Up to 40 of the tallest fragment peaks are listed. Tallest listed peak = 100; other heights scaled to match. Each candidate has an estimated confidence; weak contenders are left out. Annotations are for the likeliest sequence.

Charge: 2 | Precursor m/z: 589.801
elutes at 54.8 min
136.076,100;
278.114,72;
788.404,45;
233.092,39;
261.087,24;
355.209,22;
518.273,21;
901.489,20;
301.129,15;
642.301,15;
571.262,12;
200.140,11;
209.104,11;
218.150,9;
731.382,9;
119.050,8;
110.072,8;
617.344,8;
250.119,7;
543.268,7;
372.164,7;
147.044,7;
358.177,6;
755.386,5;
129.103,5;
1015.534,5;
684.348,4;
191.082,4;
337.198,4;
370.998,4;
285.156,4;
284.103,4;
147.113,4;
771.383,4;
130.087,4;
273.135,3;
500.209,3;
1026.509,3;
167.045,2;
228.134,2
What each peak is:
mz,ion
136.08,imm(Y)
278.11,b2
788.40,y7
261.09,b2-NH3
355.21,y3
518.27,y4
901.49,y8
301.13,internal YH
200.14,y2-H2O
209.10,internal HA
218.15,y2
731.38,y6
110.07,imm(H)
617.34,y5
250.12,a2
372.16,internal YHA
129.10,y1-H2O
1015.53,y9
337.20,y3-H2O
285.16,internal NIG
147.11,y1
771.38,y7-NH3
130.09,y1-NH3
273.14,internal YH-CO
228.13,internal NI
Call: YNIGNVYHAK [50%]; alternatively YNLGNVYHAK [50%]
These differ only by I and L, which have the same mass.
Observed mass: 1177.587 Da

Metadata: Sample source (organism): Homo sapiens. The technique used to fragment the peptides was HCD.